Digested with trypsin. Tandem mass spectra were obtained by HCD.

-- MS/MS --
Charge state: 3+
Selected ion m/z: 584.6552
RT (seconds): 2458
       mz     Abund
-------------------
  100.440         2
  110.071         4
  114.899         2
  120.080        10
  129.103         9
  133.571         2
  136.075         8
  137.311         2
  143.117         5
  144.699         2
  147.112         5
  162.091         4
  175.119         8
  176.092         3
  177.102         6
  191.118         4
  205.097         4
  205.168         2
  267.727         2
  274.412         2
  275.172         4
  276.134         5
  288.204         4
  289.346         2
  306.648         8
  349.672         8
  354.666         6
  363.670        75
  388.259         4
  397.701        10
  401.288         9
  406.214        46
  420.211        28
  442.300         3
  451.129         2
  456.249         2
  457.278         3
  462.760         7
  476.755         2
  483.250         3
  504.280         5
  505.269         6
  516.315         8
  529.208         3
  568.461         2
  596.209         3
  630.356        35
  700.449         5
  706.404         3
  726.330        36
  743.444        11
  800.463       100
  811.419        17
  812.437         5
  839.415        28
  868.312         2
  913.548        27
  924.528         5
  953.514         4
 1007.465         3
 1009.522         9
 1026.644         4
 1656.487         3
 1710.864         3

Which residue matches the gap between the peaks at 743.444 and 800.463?
The step is 57.019; glycine (G) has residue mass 57.021 and matches it.

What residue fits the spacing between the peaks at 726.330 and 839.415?
The match is leucine or isoleucine (L/I): gap 113.085, residue mass 113.084.

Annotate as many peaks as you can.
175.119: y1; 288.204: y2; 401.288: y3; 516.315: y4; 630.356: y5; 743.444: y6; 800.463: y7; 913.548: y8; 457.278: y8^2; 1026.644: y9; 483.250: b3; 306.648: b4^2; 726.330: b5; 363.670: b5^2; 839.415: b6; 420.211: b6^2; 476.755: b7^2; 1009.522: b8; 505.269: b8^2; 354.666: b5-H2O^2; 162.091: a1; 811.419: a6; 456.249: int. INDI; 110.071: immonium H; 120.080: immonium F

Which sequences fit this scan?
{"[+42.0106]-FRHENIIGINDIIR": 0.99}

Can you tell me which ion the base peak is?
Peak at m/z 800.463, assigned y7: the last 7 residues (GINDIIR), charge 1+.